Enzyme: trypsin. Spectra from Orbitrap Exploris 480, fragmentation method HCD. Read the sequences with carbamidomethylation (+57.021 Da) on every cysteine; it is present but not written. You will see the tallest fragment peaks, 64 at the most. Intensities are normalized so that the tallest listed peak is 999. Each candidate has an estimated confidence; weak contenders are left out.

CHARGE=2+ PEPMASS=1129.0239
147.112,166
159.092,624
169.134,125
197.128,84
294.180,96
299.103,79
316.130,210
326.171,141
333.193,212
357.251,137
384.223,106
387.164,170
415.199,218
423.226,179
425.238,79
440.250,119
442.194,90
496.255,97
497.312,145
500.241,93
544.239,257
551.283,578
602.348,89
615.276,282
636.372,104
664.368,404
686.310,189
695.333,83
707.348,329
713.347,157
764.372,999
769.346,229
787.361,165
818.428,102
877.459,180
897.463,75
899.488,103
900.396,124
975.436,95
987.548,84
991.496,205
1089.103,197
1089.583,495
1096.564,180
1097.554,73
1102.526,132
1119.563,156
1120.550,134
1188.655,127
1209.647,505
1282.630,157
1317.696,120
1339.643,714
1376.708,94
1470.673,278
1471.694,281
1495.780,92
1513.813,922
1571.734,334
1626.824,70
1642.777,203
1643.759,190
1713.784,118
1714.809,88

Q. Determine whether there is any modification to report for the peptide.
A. The answer is no.

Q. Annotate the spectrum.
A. 147.11 -> y1, 159.09 -> imm W, 316.13 -> internal-WE, 333.19 -> y2, 387.16 -> internal-WEA, 415.20 -> b3, 496.26 -> y3, 544.24 -> b4, 615.28 -> b5, 686.31 -> b6, 707.35 -> y5, 764.37 -> y6, 769.35 -> b7-H2O, 787.36 -> b7, 877.46 -> y7, 900.40 -> b8-H2O, 975.44 -> b9, 991.50 -> y8, 1102.53 -> y9-NH3, 1119.56 -> y9, 1282.63 -> y10, 1339.64 -> y11, 1470.67 -> y12, 1571.73 -> y13, 1642.78 -> y14, 1713.78 -> y15

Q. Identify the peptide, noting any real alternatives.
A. DLWEAATMGYQNIGPNYWK (confidence 99%)
Probably co-isolated: ALAQLPQTDSALPPVEQIPVEVGTLTDSGTPIK, charge 3, m/z 1129.27; its peaks: 357.25 -> y3, 384.22 -> b4, 497.31 -> b5, 602.35 -> y6, 818.43 -> y8, 1089.58 -> y11, 1096.56 -> b11, 1209.65 -> b12, 1317.70 -> y13, 1513.81 -> y15